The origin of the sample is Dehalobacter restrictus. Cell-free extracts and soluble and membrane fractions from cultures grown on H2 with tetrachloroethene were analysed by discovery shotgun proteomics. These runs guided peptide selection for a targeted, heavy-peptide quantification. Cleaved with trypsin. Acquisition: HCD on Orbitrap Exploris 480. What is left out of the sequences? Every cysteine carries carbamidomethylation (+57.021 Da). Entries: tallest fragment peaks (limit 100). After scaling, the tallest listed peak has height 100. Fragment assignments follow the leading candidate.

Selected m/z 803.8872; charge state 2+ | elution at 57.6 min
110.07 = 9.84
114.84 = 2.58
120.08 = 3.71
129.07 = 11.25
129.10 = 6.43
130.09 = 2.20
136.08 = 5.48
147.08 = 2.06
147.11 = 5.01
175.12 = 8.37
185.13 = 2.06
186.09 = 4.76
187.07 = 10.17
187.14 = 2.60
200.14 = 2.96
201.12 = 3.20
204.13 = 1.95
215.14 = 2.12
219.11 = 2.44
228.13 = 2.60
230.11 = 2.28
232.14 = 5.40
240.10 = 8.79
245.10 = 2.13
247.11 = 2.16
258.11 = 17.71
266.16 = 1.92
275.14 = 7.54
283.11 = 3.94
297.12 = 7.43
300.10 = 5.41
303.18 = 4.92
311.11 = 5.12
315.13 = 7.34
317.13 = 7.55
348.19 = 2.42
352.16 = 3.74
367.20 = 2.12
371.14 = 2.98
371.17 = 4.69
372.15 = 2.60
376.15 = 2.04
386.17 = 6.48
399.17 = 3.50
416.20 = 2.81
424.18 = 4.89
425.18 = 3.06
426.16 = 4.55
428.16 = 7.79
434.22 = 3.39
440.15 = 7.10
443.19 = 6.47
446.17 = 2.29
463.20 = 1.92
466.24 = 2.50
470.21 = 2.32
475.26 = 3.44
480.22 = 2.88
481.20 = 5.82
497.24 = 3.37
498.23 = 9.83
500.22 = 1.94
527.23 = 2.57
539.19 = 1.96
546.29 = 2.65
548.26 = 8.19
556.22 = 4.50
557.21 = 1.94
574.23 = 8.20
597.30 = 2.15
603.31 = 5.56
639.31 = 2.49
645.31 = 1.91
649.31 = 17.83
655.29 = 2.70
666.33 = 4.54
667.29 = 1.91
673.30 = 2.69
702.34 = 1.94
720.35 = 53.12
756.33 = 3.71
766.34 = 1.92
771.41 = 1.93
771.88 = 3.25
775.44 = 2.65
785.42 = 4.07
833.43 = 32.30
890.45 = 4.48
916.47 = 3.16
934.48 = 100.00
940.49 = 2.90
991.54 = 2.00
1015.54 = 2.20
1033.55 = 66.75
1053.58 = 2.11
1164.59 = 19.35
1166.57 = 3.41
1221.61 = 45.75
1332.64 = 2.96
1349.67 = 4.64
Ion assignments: 175.12 (y1+) | 232.14 (y2+) | 303.18 (y3+) | 434.22 (y4+) | 548.26 (y5+) | 649.31 (y6+) | 720.35 (y7+) | 833.43 (y8+) | 934.48 (y9+) | 1033.55 (y10+) | 1164.59 (y11+) | 1221.61 (y12+) | 1349.67 (y13+) | 129.07 (b2+) | 258.11 (b3+) | 386.17 (b4+) | 443.19 (b5+) | 574.23 (b6+) | 673.30 (b7+) | 702.34 (y7-H2O+) | 916.47 (y9-H2O+) | 1015.54 (y10-H2O+) | 1332.64 (y13-NH3+) | 666.33 (y13-H2O++) | 240.10 (b3-H2O+) | 425.18 (b5-H2O+) | 426.16 (b5-NH3+) | 556.22 (b6-H2O+) | 557.21 (b6-NH3+) | 655.29 (b7-H2O+) | 756.33 (b8-H2O+) | 230.11 (a3+) | 645.31 (a7+) | 185.13 (int. IA) | 186.09 (int. QG) | 187.07 (int. GE) | 187.14 (int. TI-CO) | 201.12 (int. VT) | 215.14 (int. TI) | 297.12 (int. GEQ-H2O) | 315.13 (int. GEQ) | 317.13 (int. QGM) | 372.15 (int. GEQG) | 416.20 (int. QGMV) | 446.17 (int. EQGM)
Interpretation: AGEQGMVTIATNMAGR
Assignment confidence: 99%
Mods: none; Theoretical neutral mass: 1605.7603 Da; Share of listed intensity explained: 73%; Cleavages seen: 14 of 15; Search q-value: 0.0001; Source protein: Protein translocase subunit SecA (secA, A0A857DLM9); Position in protein: 473-488; Species: Dehalobacter restrictus; Precursor neutral mass: 1605.760 Da; Order not fixed by the main ion series: A1-G2